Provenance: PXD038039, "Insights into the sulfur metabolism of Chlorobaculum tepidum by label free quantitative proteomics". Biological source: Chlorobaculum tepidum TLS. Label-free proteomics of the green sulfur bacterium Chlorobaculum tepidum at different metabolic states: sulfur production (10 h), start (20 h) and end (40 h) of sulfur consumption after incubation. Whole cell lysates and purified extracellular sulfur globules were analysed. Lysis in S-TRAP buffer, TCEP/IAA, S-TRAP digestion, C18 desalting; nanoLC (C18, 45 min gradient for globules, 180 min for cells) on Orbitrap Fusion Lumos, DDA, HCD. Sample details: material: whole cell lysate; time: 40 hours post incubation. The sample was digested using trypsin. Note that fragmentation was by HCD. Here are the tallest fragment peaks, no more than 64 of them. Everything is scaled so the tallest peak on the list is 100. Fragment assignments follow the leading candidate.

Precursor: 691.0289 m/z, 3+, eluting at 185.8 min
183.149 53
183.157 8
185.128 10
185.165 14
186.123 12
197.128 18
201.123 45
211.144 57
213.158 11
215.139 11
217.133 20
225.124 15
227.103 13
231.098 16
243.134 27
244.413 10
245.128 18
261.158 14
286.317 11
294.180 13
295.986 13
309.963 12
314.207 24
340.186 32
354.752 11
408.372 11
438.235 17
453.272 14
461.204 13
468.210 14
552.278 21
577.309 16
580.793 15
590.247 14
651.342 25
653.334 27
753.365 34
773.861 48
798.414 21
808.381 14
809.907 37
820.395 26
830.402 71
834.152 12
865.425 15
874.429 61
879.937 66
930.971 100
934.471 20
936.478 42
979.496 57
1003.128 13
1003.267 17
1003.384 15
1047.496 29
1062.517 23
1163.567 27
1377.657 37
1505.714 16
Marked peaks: 294.180 is y2 +FK, 438.235 is y4 +SG, 552.278 is y5 +N, 651.342 is y6 +V, 798.414 is y7 +F, 1062.517 is y9 +E(+21.98)L, 1163.567 is y10 +T, 1377.657 is y12 +DV, 1505.714 is y13 +Q, 753.365 is y13 2+, 809.907 is y14 2+ +I, 874.429 is y15 2+ +E, 930.971 is y16 2+ +L, 979.496 is y17 2+ +P, 653.334 is y17 3+, 211.144 is b2 +IP, 453.272 is b4 +LE, 865.425 is y15-H2O 2+, 183.149 is a2, 201.123 is int. VT, 215.139 is int. LE-CO, 225.124 is int. LE-H2O, 243.134 is int. LE, 261.158 is int. LF, 340.186 is int. PLE
Potential peptides:
1. IPLEIQDVTELFVNSGFK + a sodium ion in place of a proton (+21.982 Da) (site open) [90%]
Protein match: Aspartate--tRNA(Asp/Asn) ligase (aspS, Q8KCT7)
Taxon: Chlorobaculum tepidum
Neutral mass: 2070.065 Da